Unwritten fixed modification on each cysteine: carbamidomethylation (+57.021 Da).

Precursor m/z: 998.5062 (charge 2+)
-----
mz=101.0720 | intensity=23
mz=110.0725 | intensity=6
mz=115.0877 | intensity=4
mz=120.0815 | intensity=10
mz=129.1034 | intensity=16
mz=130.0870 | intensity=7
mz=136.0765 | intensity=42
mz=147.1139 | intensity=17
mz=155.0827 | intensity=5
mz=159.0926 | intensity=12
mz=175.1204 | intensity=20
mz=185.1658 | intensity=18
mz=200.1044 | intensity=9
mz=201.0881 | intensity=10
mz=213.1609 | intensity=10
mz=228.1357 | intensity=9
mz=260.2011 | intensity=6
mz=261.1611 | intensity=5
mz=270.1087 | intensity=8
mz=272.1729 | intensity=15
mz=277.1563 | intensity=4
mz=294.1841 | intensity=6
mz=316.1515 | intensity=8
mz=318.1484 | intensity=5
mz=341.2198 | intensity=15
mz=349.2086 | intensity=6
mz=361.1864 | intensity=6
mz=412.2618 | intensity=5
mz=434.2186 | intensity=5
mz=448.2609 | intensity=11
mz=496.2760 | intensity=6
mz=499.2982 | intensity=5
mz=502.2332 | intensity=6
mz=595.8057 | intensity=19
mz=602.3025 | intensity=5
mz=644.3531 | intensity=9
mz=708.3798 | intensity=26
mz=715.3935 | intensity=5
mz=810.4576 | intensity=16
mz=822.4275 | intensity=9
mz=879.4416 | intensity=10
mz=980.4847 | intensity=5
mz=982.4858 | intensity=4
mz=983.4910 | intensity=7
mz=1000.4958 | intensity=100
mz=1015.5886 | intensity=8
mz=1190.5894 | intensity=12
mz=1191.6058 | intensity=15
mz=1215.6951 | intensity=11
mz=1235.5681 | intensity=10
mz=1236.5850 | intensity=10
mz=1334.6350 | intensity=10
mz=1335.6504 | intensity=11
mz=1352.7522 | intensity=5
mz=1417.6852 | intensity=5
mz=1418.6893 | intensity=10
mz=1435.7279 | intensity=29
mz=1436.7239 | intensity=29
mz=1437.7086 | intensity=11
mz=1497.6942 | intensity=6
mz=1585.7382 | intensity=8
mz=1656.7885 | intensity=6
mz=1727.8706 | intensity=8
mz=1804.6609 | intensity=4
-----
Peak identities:
- y1 +K, 147.1139
- y2 +I, 260.2011
- y4 +GM, 448.2609
- y6 +PY, 708.3798
- y7 +N, 822.4275
- y8 +G, 879.4416
- y11 +NNQ, 1235.5681
- y12 +V, 1334.6350
- y13 +Y, 1497.6942
- b2 +LV, 213.1609
- b3 +Q, 341.2198
- b4 +A, 412.2618
- b5 +S, 499.2982
- y1-H2O, 129.1034
- y1-NH3, 130.0870
- b6-H2O, 644.3531
- a2, 185.1658
- internal PYG, 318.1484
- immonium Q, 101.0720
- immonium Y, 136.0765
Ranking:
#1 LVQASYVNNQGNPYGMIK | secure, 99%
PTMs: none
Theoretical neutral mass: 1994.9884 Da
Mass error: +4.7 ppm
Share of listed intensity explained: 34%
Cleavages seen: 12 of 17
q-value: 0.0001
From protein: Small ribosomal subunit protein mS29 (CAALFM_C602370CA, A0A1D8PPW1)
Residues: 460-477
Species: Candida albicans
Neutral mass: 1994.998 Da
Residues the ladder does not order: L1-V2, N8-Q10, P13-Y14, G15-M16

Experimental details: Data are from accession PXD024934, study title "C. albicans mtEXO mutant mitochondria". organism=Candida albicans. Sample details: material: isolated mitochondria; extract: FASP trypsin digest. The protease used was trypsin. Instrument: LTQ Orbitrap Elite; fragmentation: HCD.